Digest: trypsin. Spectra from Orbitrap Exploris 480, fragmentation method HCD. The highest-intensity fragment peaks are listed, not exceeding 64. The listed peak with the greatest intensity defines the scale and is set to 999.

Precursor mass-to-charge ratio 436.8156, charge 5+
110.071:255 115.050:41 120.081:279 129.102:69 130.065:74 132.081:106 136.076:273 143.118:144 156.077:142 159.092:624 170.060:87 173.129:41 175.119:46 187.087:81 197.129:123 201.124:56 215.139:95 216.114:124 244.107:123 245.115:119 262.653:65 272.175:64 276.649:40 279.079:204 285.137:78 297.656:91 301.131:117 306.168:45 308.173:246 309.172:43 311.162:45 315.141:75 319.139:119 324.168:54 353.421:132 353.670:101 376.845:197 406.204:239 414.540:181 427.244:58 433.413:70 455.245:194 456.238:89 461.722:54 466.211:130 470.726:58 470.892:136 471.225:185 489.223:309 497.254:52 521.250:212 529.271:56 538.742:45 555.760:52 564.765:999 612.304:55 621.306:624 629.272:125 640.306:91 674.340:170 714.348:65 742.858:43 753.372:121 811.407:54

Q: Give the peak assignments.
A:
564.765 y10++
159.092 W immonium
621.306 y11++
489.223 y4+
120.081 F immonium
110.071 H immonium
308.173 b3+
406.204 y7++
521.250 y9++
376.845 y10+++
455.245 b4+
414.540 y11+++
674.340 y6+
143.118 a2+
216.114 int GW-CO
244.107 int GW
753.372 b8+
245.115 y4++
301.131 int GGW
285.137 int HF
433.413 precursor-NH3^5
714.348 y12++
470.726 y8++
427.244 a4+
201.124 int LS
612.304 y11-H2O++
461.722 y8-H2O++
811.407 y7+
555.760 y10-H2O++
175.119 y1+
311.162 b6-H2O++
742.858 y13++
173.129 int LS-CO
115.050 int GG
276.649 b5++

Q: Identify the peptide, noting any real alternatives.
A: GLHFPSGGWLSTEHGKPGC(cam)R
Confidence: 99%

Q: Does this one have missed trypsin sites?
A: Zero missed sites.

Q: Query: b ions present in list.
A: b3, b4, b5 and b8.